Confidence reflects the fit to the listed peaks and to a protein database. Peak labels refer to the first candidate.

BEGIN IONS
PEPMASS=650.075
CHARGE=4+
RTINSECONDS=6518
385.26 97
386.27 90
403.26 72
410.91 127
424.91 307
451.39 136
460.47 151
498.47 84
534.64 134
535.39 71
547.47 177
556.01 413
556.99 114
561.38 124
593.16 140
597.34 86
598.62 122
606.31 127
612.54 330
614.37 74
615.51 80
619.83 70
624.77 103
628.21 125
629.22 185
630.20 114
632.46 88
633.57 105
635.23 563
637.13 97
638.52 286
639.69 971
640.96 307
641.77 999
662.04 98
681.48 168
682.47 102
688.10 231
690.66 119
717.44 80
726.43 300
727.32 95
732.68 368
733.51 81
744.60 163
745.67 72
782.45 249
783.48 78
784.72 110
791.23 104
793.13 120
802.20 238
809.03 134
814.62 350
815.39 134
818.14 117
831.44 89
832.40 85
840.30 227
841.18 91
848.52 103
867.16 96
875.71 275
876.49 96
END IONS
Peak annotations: y3 = 403.26; y11++ = 638.52; y12++ = 688.10; y13++ = 744.60; y14++ = 802.20; y15++ = 875.71; y21+++ = 814.62; b5 = 614.37; b7 = 848.52; b7++ = 424.91; b8++ = 498.47; b9++ = 556.01; b10++ = 612.54; b17+++ = 639.69; b19+++ = 732.68; y5 or b12-H2O++ = 681.48; y6 or b14++ = 782.45
Suggested sequence: (carb)-LAERTPHFDLVGAIDHTYDQQK - fair, 70% or another sequence or form - speculative, 30%

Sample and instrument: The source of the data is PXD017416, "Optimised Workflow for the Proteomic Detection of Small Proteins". Material from Bacillus subtilis subsp. subtilis str. 168 was analysed. Experimental condition: strain: 168 trp+; material: cells; extract: Lys-C digest; method: LTQ Orbitrap Elite, CID. The experiment used CID for fragmentation. Fragment tolerance: 0.5 m/z.